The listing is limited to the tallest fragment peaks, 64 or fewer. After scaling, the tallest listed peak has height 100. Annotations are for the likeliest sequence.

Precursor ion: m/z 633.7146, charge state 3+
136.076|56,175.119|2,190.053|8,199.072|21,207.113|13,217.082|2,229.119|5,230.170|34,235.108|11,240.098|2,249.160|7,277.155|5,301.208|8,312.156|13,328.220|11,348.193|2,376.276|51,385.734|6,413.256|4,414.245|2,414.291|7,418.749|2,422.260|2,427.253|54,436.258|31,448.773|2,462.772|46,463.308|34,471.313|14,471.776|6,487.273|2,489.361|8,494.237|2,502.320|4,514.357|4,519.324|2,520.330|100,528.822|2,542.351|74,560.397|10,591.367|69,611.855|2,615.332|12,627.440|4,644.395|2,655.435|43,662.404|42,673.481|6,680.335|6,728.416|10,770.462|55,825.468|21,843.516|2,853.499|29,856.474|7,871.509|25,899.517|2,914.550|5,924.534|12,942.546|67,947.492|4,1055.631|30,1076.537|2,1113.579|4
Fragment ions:
376.276	y(1) +K[+229.1629]
489.361	y(2) +L
560.397	y(3) +A
673.481	y(4) +L
487.273	b(2) +[+229.1629]-EQ
615.332	b(3) +Q
728.416	b(4) +L
856.474	b(5) +Q
1113.579	b(7) +QE
230.170	whole tag
Match: [+229.1629]-EQQLQQELLALK[+229.1629]
Match probability: 90%
Chemical formula: C79[13C]8H149N19[15N]2O25
Calculated mass: 1898.1243 Da
Mass error: -1.2 ppm
Cleavages seen: 9 of 11
Neutral mass: 1898.122 Da
Order taken from the database: E1-Q2, Q6-E7

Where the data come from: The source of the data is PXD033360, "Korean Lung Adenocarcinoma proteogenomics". The material is from Homo sapiens. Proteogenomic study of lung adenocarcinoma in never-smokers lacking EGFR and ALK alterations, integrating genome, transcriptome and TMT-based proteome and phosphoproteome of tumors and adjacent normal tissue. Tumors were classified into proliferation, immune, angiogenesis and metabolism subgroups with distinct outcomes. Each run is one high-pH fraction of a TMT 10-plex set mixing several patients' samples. Recorded for this sample: material: lung tissue; clinical group: never-smoker lung adenocarcinoma without EGFR or ALK alteration; extract: tryptic peptides, high-pH reversed-phase fraction, global proteome; fraction: 12. Cleavage enzyme: trypsin. Mass spectrometer: Q Exactive. Fragmentation method: HCD.